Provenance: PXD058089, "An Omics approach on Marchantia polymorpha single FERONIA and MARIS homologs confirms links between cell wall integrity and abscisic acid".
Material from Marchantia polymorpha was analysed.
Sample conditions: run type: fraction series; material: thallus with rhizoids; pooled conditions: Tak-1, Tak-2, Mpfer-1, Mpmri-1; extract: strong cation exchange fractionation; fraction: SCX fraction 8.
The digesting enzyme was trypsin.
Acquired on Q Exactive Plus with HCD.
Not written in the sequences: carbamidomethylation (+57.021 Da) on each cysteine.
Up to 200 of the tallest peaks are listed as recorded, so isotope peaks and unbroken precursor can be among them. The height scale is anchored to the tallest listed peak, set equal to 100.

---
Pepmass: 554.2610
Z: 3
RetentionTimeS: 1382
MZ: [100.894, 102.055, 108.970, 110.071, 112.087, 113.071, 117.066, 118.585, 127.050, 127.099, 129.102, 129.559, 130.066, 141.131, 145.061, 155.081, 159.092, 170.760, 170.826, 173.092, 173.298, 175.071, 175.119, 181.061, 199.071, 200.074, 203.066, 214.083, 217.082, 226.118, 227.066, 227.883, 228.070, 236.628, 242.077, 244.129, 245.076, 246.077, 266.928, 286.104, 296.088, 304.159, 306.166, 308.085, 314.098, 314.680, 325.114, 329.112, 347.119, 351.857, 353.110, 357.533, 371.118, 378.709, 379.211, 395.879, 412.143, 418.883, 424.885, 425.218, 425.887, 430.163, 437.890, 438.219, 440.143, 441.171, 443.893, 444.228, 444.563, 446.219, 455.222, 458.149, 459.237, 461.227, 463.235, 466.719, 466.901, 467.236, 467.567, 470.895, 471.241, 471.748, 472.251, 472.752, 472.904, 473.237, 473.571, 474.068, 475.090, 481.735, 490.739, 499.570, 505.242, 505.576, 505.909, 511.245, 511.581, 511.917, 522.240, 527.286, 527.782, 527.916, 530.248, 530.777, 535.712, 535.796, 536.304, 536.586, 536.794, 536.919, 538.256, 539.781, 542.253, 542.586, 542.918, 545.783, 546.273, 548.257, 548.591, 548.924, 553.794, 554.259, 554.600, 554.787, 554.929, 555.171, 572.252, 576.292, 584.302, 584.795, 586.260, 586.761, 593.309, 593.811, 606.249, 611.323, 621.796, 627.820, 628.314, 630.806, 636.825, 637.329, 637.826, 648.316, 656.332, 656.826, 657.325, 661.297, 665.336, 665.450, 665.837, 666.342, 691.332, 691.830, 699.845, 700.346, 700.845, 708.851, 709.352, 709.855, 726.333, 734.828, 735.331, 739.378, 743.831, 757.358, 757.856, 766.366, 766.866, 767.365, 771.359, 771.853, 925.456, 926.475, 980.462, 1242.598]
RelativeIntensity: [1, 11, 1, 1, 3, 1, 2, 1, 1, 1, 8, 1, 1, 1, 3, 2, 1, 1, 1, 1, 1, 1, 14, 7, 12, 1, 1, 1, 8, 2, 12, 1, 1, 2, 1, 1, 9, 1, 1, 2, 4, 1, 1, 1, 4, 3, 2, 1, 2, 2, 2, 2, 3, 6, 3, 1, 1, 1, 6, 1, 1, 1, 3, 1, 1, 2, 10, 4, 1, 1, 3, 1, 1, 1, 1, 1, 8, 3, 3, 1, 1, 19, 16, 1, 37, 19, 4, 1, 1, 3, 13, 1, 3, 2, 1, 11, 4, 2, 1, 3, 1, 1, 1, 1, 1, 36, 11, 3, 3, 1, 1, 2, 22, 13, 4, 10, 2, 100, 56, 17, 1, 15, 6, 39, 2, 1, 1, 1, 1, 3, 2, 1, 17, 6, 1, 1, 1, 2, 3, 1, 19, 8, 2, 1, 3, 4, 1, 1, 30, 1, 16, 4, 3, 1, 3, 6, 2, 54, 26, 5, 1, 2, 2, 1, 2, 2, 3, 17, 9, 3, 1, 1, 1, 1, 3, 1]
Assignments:
175.119  y1
304.159  y2
236.628  y4++
314.680  y5++
378.709  y6++
471.748  y7++
535.796  y8++
593.309  y9++
636.825  y10++
665.336  y11++
443.893  y11+++
708.851  y12++
472.904  y12+++
766.366  y13++
511.245  y13+++
245.076  b2
743.831  b13++
455.222  y4-NH3
611.323  y5-NH3
306.166  y5-NH3++
739.378  y6-NH3
925.456  y7-NH3
463.235  y7-NH3++
527.286  y8-NH3++
584.302  y9-H2O++
584.795  y9-NH3++
627.820  y10-H2O++
628.314  y10-NH3++
656.332  y11-H2O++
656.826  y11-NH3++
699.845  y12-H2O++
757.358  y13-H2O++
757.856  y13-NH3++
227.066  b2-H2O
314.098  b3-H2O
371.118  b4-H2O
458.149  b5-H2O
586.260  b10-H2O++
734.828  b13-H2O++
102.055  a1
217.082  a2
548.257  precursor-H2O+++
554.259  precursor+++
117.066  internal SG-CO
127.050  internal SG-H2O
145.061  internal SG
175.071  internal DS-CO
203.066  internal DS
244.129  internal DK
347.119  internal DSGS
112.087  imm R-NH3
159.092  imm W
228.070  b2-H2O iso1
246.077  b2 iso1
379.211  y6++ iso1
444.228  y11+++ iso1
444.563  y11+++ iso2
472.251  y7++ iso1
472.752  y7++ iso2
473.237  y12+++ iso1
473.571  y12+++ iso2
511.581  y13+++ iso1
511.917  y13+++ iso2
548.591  precursor-H2O+++ iso1
548.924  precursor-H2O+++ iso2
586.761  b10-H2O++ iso1
593.811  y9++ iso1
637.329  y10++ iso1
637.826  y10++ iso2
657.325  y11-NH3++ iso1
665.837  y11++ iso1
666.342  y11++ iso2
709.352  y12++ iso1
709.855  y12++ iso2
735.331  b13-H2O++ iso1
766.866  y13++ iso1
767.365  y13++ iso2
Peptide: EDSGSDKWQRPAER 99%
Modifications: none; Molecular formula: C68H105N23O26; Intensity explained: 71%; Bond coverage: 12 of 13; Stretches of unproven order: P11-A12